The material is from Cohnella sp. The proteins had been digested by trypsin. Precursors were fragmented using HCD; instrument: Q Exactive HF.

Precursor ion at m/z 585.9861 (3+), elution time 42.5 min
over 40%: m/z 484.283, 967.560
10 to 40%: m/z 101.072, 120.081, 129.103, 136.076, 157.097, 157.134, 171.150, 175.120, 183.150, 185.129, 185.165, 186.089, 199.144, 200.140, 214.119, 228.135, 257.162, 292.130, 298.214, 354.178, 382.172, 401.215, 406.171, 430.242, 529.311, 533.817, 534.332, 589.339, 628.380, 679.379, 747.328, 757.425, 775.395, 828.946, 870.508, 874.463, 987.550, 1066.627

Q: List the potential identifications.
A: VGGANYQVPIEVKPER 99%

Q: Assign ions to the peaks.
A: 175.12 y1 +R, 401.22 y3 +PE, 529.31 y4 +K, 628.38 y5 +V, 757.43 y6 +E, 870.51 y7 +I, 967.56 y8 +P, 484.28 y8++, 1066.63 y9 +V, 533.82 y9++, 679.38 y11++ +YQ, 828.95 y15++, 157.10 b2 +VG, 214.12 b3 +G, 589.34 y10-NH3++, 382.17 b5-NH3, 129.10 a2, 186.09 internal AN, 200.14 internal QV-CO, 228.14 internal QV, 292.13 internal YQ, 406.17 internal NYQ, 101.07 imm Q, 136.08 imm Y